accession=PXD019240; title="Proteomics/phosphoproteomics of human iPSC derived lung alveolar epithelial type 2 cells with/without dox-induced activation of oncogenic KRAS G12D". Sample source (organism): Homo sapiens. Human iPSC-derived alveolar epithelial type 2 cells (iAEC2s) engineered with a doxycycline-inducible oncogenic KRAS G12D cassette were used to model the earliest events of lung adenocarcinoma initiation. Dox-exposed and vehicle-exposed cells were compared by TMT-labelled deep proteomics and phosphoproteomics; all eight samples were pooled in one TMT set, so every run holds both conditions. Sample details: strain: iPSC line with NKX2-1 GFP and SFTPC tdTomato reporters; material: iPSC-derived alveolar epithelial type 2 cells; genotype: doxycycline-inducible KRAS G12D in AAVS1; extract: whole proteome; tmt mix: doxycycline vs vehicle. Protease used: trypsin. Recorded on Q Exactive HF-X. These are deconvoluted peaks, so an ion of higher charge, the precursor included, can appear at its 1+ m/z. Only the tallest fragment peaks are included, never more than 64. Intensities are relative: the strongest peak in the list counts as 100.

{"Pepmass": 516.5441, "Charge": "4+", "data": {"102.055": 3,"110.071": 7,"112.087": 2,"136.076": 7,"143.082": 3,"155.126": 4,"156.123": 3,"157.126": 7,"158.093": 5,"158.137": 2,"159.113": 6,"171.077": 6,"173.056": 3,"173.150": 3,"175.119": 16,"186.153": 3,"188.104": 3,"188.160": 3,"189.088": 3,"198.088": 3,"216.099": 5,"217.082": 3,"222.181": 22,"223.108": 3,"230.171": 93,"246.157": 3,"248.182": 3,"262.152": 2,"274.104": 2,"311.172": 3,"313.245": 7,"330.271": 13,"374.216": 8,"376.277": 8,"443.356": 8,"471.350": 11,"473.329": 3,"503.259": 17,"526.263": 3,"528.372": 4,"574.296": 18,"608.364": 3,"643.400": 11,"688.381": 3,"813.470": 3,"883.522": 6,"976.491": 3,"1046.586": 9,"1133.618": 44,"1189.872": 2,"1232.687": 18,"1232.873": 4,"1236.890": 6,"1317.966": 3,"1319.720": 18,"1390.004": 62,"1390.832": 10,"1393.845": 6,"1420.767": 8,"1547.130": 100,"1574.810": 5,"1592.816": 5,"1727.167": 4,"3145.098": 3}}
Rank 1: (tmt)-KIGDTSVSYK(tmt)YTSR
Assignment confidence: fair, 75%
Next best: K(tmt)IGDTSVSYK(tmt)YTSR (speculative, 25%)
The site of the modification is ambiguous.
Source protein: Lamin-B1 (LMNB1, P20700) | Precursor neutral mass: 2062.147 Da
Fragment assignments (first sequence): 112.087 imm(R-NH3) | 136.076 imm(Y) | 158.093 y1-NH3 | 175.119 y1 | 230.171 cleaved tag | 262.152 y2 | 274.104 GDT internal | 330.271 a1 | 443.356 a2 | 471.350 b2 | 526.263 y4 | 528.372 b3 | 608.364 SYK(tmt) internal | 643.400 b4 | 813.470 b6-H2O | 883.522 y5 | 1046.586 y6 | 1133.618 y7 | 1232.687 y8 | 1319.720 y9 | 1420.767 y10 | 1574.810 y12-H2O | 1592.816 y12